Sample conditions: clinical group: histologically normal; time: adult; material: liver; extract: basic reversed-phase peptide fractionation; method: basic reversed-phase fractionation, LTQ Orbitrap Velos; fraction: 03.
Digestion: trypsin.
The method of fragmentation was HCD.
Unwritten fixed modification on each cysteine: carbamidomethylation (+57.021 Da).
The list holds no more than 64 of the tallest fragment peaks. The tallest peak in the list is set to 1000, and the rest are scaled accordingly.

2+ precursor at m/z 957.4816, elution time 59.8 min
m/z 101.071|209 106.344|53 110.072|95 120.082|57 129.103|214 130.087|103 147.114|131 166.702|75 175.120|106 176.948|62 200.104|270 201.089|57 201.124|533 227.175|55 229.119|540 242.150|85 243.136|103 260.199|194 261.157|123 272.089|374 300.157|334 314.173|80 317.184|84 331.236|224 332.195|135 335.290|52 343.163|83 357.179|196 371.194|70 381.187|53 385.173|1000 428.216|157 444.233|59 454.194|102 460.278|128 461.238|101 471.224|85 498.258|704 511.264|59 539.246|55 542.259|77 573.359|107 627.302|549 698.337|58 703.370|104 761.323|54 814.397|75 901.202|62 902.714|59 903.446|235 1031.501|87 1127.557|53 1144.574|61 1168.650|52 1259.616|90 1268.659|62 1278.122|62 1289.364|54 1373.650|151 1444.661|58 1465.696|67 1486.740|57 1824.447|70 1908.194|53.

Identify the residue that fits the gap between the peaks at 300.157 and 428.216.
Gap of 128.059 observed, consistent with residue mass 128.059 for glutamine (Q).

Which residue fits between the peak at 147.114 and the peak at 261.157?
A residue mass of 114.043, that of asparagine (N), matches the observed gap of 114.043.

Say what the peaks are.
y1 +K at 147.114, y2 +N at 261.157, y3 +A at 332.195, y4 +E at 461.238, y6 +LE at 703.370, y8 +AQ[Deamidated] at 903.446, y9 +Q at 1031.501, y11 +DL at 1259.616, y12 +N at 1373.650, y13 +I at 1486.740, b2 +DL at 229.119, b3 +A at 300.157, b4 +Q at 428.216, y1-H2O at 129.103, y1-NH3 at 130.087, y7-H2O at 814.397, y10-NH3 at 1127.557, a2 at 201.124, internal-AQ[Deamidated]L at 314.173, internal-IND at 343.163, internal-DLQ at 357.179, internal-QIND at 471.224, immonium Q at 101.071

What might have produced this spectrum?
DLAQINDLQAQ[Deamidated]LEEANK (98%)

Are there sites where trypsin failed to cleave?
No, none.

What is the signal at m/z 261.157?
m/z 261.157 = y2; the last 2 residues (NK), charge 1+.

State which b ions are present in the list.
b2, b3 and b4.

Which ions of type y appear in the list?
y1, y2, y3, y4, y6, y8, y9, y11, y12 and y13.